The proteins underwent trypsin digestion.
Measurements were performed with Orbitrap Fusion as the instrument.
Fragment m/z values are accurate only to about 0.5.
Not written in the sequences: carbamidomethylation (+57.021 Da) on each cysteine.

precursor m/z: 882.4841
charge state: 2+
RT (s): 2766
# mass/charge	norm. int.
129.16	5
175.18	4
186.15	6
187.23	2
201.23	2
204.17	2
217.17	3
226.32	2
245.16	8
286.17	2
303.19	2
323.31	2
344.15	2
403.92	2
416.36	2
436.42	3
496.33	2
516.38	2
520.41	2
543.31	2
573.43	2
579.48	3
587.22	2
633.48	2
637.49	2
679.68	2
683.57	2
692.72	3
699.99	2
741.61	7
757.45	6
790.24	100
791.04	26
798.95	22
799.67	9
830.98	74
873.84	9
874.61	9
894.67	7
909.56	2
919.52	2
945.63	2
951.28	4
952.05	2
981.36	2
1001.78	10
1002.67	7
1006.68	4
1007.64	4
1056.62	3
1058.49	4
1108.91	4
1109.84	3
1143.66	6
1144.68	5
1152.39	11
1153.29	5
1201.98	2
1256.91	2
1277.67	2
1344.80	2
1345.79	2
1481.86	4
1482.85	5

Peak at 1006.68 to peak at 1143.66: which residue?
gap=136.98; residue=histidine (H); residue mass=137.06

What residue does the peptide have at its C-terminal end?
R = arginine.

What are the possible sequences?
ANPPQLHSNLLYIQR 99%

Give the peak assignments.
175.18 (y1), 186.15 (b2), 303.19 (y2), 416.36 (y3), 579.48 (y4), 790.24 (y13++), 873.84 (precursor-H2O++), 919.52 (y7), 1006.68 (y8), 1143.66 (y9), 1144.68 (y9 iso1), 1256.91 (y10), 1481.86 (y12), 1482.85 (y12 iso1)

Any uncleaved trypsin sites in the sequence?
No missed sites.

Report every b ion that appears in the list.
b2.

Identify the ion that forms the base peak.
m/z: 790.24 | Ion: y13++ | Description: the last 13 residues (PPQLHSNLLYIQR), charge 2+